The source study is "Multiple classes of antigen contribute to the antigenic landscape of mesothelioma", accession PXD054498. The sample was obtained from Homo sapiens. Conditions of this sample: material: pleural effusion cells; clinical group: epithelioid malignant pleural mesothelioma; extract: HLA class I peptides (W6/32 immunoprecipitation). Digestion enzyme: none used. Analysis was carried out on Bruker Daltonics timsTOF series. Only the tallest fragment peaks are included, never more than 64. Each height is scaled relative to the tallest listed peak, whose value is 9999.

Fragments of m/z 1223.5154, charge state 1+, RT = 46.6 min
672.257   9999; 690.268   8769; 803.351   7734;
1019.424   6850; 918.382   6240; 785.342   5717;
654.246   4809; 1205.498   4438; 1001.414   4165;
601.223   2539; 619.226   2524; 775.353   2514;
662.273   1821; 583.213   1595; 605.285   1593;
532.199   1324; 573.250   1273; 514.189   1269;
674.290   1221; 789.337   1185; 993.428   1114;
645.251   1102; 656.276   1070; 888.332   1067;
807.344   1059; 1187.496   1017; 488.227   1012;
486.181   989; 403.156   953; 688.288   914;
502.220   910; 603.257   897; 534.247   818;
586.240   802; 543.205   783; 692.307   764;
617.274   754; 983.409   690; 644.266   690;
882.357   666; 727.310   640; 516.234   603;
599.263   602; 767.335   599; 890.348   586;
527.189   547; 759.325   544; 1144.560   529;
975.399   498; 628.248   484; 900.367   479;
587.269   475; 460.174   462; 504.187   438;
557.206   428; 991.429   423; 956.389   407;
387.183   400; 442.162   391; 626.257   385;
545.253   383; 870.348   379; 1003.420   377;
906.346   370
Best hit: ETWDSAIDTW
Match probability: 0.99
Matched intensity: 70%; Bond coverage: 8 of 9; Species: Homo sapiens; Precursor neutral mass: 1222.508 Da; Order not shown by the fragments: E1-T2
Fragment matches:
387.183 internal-DSAI
403.156 y3-18
460.174 internal-WDSA
516.234 y4-18
532.199 b4
534.247 y4
587.269 y5-18
601.223 b5-18
605.285 y5
619.226 b5
662.273 a6
672.257 b6-18
690.268 b6
692.307 y6
775.353 a7
785.342 b7-18
789.337 y7-18
803.351 b7
807.344 y7
900.367 b8-18
918.382 b8
975.399 y8-18
991.429 a9
993.428 y8
1001.414 b9-18
1019.424 b9
1205.498 precursor-18